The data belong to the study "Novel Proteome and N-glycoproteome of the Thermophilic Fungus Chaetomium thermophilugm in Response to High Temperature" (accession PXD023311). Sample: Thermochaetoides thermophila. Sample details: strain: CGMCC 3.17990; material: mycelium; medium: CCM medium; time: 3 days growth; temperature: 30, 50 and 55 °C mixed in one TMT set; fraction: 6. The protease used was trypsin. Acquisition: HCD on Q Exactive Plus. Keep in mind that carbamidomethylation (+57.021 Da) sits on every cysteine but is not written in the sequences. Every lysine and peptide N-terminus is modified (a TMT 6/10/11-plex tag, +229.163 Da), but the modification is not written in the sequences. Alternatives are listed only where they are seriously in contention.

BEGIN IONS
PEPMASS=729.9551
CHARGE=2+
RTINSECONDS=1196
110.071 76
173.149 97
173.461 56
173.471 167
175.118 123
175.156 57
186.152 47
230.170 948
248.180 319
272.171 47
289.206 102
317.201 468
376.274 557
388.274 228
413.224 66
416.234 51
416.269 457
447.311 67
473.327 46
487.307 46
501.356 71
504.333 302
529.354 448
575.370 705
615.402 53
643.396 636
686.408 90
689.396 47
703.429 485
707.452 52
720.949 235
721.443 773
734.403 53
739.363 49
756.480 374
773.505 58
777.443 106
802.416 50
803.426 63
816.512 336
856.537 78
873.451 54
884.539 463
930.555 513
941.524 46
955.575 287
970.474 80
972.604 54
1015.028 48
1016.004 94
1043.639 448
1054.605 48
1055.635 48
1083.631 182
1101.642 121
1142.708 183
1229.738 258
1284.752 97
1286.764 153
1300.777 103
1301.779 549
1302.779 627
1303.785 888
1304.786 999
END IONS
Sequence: SVLNLQAQK [firm, 99%]
Formula: C59[13C]8H117N15[15N]2O18
Monoisotopic mass: 1457.8972 Da
Precursor error: -1.0 ppm
Matched intensity: 62%
Cleavages seen: 8 of 8
Source protein: Signal recognition particle subunit SRP72 (CTHT_0028810, G0S7U1)
Protein's organism: Chaetomium thermophilum
Precursor neutral mass: 1457.896 Da
Order not fixed by the main ion series: none
Fragment matches: 230.170 is tag ion, 289.206 is a1, 317.201 is b1, 376.274 is y1, 388.274 is a2, 416.269 is b2, 487.307 is y2-NH3, 501.356 is a3, 504.333 is y2, 529.354 is b3, 575.370 is y3, 615.402 is a4, 643.396 is b4, 686.408 is y4-NH3, 703.429 is y4, 720.949 is prec-H2O++, 721.443 is prec-NH3++, 756.480 is b5, 816.512 is y5, 856.537 is a6, 884.539 is b6, 930.555 is y6, 955.575 is b7, 1043.639 is y7, 1055.635 is a8, 1083.631 is b8, 1142.708 is y8